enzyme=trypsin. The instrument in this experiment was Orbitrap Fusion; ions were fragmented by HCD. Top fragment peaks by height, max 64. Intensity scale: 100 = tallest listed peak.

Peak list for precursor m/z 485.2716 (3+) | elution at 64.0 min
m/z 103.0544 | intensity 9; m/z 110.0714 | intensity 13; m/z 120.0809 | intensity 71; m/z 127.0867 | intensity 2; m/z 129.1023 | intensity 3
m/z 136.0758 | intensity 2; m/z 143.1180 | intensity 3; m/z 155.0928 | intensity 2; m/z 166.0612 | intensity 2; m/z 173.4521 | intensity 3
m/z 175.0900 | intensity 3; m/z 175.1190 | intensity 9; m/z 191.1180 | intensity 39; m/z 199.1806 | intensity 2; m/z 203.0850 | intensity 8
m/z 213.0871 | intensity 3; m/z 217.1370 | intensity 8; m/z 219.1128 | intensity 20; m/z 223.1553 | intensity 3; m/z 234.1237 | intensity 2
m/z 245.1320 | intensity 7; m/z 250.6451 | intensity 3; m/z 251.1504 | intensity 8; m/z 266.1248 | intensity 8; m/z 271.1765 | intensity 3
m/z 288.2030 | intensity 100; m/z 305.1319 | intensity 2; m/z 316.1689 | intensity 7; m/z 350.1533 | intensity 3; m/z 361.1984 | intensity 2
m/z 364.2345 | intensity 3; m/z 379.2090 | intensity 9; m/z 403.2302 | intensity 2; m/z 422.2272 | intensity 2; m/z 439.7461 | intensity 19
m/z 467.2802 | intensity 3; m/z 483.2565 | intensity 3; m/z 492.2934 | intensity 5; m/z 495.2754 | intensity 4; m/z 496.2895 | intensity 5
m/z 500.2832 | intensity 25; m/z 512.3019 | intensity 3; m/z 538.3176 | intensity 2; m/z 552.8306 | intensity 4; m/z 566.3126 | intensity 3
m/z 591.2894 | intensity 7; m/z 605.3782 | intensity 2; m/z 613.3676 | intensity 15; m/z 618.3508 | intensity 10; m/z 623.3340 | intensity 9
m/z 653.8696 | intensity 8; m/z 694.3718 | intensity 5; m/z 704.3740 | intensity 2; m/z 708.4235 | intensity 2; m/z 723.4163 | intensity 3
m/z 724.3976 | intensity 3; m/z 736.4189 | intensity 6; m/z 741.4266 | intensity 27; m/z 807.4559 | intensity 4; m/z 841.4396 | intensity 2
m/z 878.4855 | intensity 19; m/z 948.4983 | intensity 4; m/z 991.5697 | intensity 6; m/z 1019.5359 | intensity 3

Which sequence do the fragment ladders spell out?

The neutral mass is 1452.793 Da for the 3+ precursor at m/z 485.2716.

Starting from water plus a proton (19.018), the y series reads from the C-terminus:
y1 175.1190: +156.1012 = R
y2 288.2030: +113.0840 = L/I
y3 403.2302: +115.0272 = D
y4 500.2832: +97.0530 = P
y5 613.3676: +113.0844 = L/I
y6 741.4266: +128.0590 = Q
y7 878.4855: +137.0589 = H
y8 991.5697: +113.0842 = L/I
Step from the last y ion to MH+: 462.23 = a stretch that the mass alone does not identify

b ladder, read from the N-terminal end, beginning with a proton (1.007):
b2 219.1128: +218.1055 = possibly A + F
b3 350.1533: +131.0405 = M
b(n) 841.4396: +491.2863 = a stretch that the mass alone does not identify

Across the two ladders, b 350.1533 to the complement of y 991.5697: 113.08 = L/I

Combined: <218.1055>MLLHQLPDLR. These steps give only the mass of each gap. Each L may be isoleucine.

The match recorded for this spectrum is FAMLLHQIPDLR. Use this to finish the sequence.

FA weighs 218.106, for the gap of 218.1055.
Its calculated mass is 1452.791 Da, and the precursor gives 1452.793.

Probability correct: 99%
Annotated peaks: H immonium at 110.0714, F immonium at 120.0809, internal AM-CO at 175.0900, y1 at 175.1190, a2 at 191.1180, internal AM at 203.0850, internal PD at 213.0871, internal ML-CO at 217.1370, b2 at 219.1128, internal LH-CO at 223.1553, internal ML at 245.1320, y4²⁺ at 250.6451, internal LH at 251.1504, internal HQ at 266.1248, y2-NH3 at 271.1765, y2 at 288.2030, internal AML at 316.1689, b3 at 350.1533, internal LLH at 364.2345, internal LHQ at 379.2090, y3 at 403.2302, y7²⁺ at 439.7461, y4-NH3 at 483.2565, internal LLHQ at 492.2934, internal MLLH at 495.2754, y8²⁺ at 496.2895, y4 at 500.2832, y9²⁺ at 552.8306, y5 at 613.3676, y10²⁺ at 618.3508, y11²⁺ at 653.8696, y6-H2O at 723.4163, y6-NH3 at 724.3976, y6 at 741.4266, b7 at 841.4396, y7 at 878.4855, y8 at 991.5697